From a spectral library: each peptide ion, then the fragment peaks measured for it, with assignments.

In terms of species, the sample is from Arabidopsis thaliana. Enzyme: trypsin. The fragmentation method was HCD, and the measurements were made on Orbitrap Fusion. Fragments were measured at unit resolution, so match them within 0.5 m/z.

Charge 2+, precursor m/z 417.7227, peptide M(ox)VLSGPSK
201.12 8
203.01 4
216.00 4
219.12 100 a2+
220.03 13
223.07 5
224.11 5
234.15 14 y2+
235.02 4
242.09 7
247.08 15 b2+
268.09 17
278.07 4
296.33 12
297.27 4
311.11 4
313.16 10 y3-H2O+
320.21 5
329.12 3
331.28 30 y3+
332.29 5
340.12 5
349.29 23
360.29 11 b3+
367.18 7
376.56 3
377.11 5
385.91 33
388.26 56 y4+
388.99 4
389.42 6
395.96 4
422.28 7
440.30 11
441.21 7
442.12 3
457.21 7 y5-H2O+
462.23 5
467.24 5
474.82 3
475.23 60 y5+
475.68 9
476.30 20
485.35 6
487.25 3
519.25 11
520.17 5
533.28 5
552.02 3
553.27 6
570.36 9 y6-H2O+
588.38 79 y6+
589.43 21 y6+ 13C
598.33 4
605.21 3
634.25 19
635.24 5
667.31 3
679.34 8
687.50 12 y7+
688.52 4
697.39 46
698.31 27
733.24 3
Confidence: secure, 99%

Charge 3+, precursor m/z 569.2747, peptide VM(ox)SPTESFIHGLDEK
214.05 8
217.13 6
230.13 4
235.04 6
242.13 49
243.13 8
245.14 4
247.15 13 b2+
258.09 12 y2-H2O+
259.12 4
276.11 11 y2+
310.10 8
311.08 5
323.24 6
327.21 12
328.19 5
333.99 6 b3+
355.12 8
356.29 4
392.21 15 y10+++
392.79 10
415.08 4
423.31 9
455.03 4
461.14 5
462.17 5
482.17 4
504.49 4
514.90 4
537.89 6
542.60 4
551.21 5
552.13 7
560.06 12
561.22 12 y5+
562.22 5 y5+ 13C
579.17 4
583.76 4
638.37 4 y11++
677.53 5
678.31 5
686.83 32 y12++
688.14 6
698.32 13 y6+
699.41 6 y6+ 13C
719.48 29
720.45 13
721.43 6
730.42 10 y13++
731.25 8
783.45 100
784.43 48
785.24 7
791.27 5
811.42 6 y7+
812.38 4 y7+ 13C
824.47 5
827.50 5
899.84 6
923.46 5
924.51 4
1045.84 13
1174.54 5 y10+
1275.67 5 y11+
Confidence: secure, 99%

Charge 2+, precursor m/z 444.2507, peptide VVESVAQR
200.98 5
202.00 2
216.14 2
216.95 2
229.13 4
232.18 2
237.09 2
246.09 2
252.10 3
269.16 2
270.09 3
272.15 6
280.05 2
286.17 4 y2-NH3+
287.11 2
298.05 4
299.14 2
303.22 4 y2+
316.13 2
328.25 3 b3+
329.27 2
330.21 2
340.27 4
341.30 3
350.53 2
357.26 5
358.30 2
359.21 2
363.79 2
369.19 3
372.45 2
374.21 17 y3+
375.20 3 y3+ 13C
386.94 3
397.28 2 b4-H2O+
404.61 2
411.29 2
415.20 2
416.32 2
427.02 3
434.80 2
435.30 2
435.96 3
473.27 6 y4+
486.27 2
543.29 2 y5-NH3+
560.37 34 y5+
561.43 13 y5+ 13C
646.30 2
660.51 3
661.63 2
671.39 10 y6-H2O+
672.27 6
673.19 2
689.36 100 y6+
690.36 31 y6+ 13C
691.04 4
691.64 2
692.20 2
700.31 2
714.45 3
775.39 2
788.39 20 y7+
789.51 12 y7+ 13C
Confidence: secure, 99%